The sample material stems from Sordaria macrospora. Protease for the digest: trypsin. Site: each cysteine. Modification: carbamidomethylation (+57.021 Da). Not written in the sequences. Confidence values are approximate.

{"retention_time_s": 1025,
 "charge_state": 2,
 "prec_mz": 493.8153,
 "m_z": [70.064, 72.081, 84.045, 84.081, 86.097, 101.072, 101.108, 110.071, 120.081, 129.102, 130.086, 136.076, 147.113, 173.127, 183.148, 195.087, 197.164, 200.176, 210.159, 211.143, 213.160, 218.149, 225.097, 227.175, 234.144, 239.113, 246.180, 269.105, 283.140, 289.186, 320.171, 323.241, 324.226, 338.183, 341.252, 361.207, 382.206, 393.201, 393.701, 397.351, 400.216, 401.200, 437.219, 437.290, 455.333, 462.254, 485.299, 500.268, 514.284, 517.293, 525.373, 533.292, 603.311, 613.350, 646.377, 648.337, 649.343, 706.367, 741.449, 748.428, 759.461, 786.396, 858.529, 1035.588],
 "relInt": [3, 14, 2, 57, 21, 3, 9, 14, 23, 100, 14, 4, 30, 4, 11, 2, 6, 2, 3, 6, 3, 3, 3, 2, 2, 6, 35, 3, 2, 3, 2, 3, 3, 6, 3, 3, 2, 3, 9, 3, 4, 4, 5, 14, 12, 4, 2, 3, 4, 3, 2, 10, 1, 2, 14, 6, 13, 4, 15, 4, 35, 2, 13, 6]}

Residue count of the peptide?
Length: 9 residues.

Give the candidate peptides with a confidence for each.
KVLLATDVK
ID confidence: almost certain

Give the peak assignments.
129.10 y1-H2O
84.08 imm. K-NH3
246.18 y2
759.46 y7
147.11 y1
86.10 imm. L/I
741.45 b7
130.09 y1-NH3
646.38 y6
72.08 imm. V
858.53 y8
533.29 y5
101.11 a1
211.14 b2-NH3
462.25 y4
401.20 internal LATD
341.25 b3
210.16 b2-H2O
324.23 b3-NH3
361.21 y3
323.24 b3-H2O
200.18 a2
525.37 b5
485.30 prec-NH3++

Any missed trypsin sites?
Yes, 1: after K1.

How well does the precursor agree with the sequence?
Error -1.1 ppm vs. calculated m/z 493.8159.

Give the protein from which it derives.
Probable dipeptidyl-aminopeptidase B (SMACR_05958, A0A8S8ZUQ2), residues 247 to 255.

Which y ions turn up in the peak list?
y1, y2, y3, y4, y5, y6, y7 and y8.